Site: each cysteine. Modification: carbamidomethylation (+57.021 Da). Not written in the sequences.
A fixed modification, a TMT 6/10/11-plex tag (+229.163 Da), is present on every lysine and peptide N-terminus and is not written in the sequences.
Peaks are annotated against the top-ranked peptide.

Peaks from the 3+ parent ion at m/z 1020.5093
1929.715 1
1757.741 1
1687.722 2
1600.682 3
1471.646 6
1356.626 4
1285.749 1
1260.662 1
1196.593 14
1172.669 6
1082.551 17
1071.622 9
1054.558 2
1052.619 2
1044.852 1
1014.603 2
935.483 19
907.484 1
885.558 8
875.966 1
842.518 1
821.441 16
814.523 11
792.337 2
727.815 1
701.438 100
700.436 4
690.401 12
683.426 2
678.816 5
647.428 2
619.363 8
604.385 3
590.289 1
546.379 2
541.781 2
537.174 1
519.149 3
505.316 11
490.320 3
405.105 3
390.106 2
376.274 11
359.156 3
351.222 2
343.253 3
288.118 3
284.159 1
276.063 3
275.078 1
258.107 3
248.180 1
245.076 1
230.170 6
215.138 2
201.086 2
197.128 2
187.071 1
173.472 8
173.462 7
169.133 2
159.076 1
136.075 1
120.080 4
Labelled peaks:
- 376.274: y1 +K
- 505.316: y2 +E
- 604.385: y3 +V
- 701.438: y4 +P
- 351.222: y4(2+)
- 814.523: y5 +I
- 885.558: y6 +A
- 1014.603: y7 +E
- 1071.622: y8 +G
- 1172.669: y9 +T
- 1285.749: y10 +L
- 343.253: b1 +L
- 490.320: b2 +F
- 619.363: b3 +E
- 690.401: b4 +A
- 821.441: b5 +M
- 935.483: b6 +N
- 1082.551: b7 +F
- 1196.593: b8 +N
- 1356.626: b9 +C
- 1471.646: b10 +D
- 1600.682: b11 +E
- 1687.722: b12 +S
- 683.426: y4-18
- 1757.741: b13-17
- 907.484: a6
- 1054.558: a7
- 159.076: internal TG
- 169.133: internal PV-28
- 187.071: internal GE
- 197.128: internal PV
- 201.086: internal EA
- 215.138: internal LT
- 245.076: internal DE
- 258.107: internal GEA
- 275.078: internal NC
- 276.063: internal CD
- 288.118: internal TGE
- 359.156: internal TGEA
- 390.106: internal NCD
- 405.105: internal CDE
- 519.149: internal NCDE
- 537.174: internal FNCD
- 120.080: imm(F)
- 230.170: whole tag
Peptide matches:
  LFEAMNFNCDESSLTGEAIPVEK (99%)
Elemental formula: C128[13C]8H213N29[15N]2O44S2 | Matched intensity: 88% | Bonds covered: 22 of 22 | Protein match: P-type Na(+) transporter (CTHT_0030720, G0S451) | Precursor neutral mass: 3058.506 Da | Order taken from the database: none

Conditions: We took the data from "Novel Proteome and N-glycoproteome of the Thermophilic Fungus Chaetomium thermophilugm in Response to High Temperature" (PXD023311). The sample was sourced from Thermochaetoides thermophila. Recorded for this sample: strain: CGMCC 3.17990; material: mycelium; medium: CCM medium; time: 3 days growth; temperature: 30, 50 and 55 °C mixed in one TMT set; fraction: 14. Proteins were cut into peptides with trypsin. Instrument: Q Exactive Plus, HCD.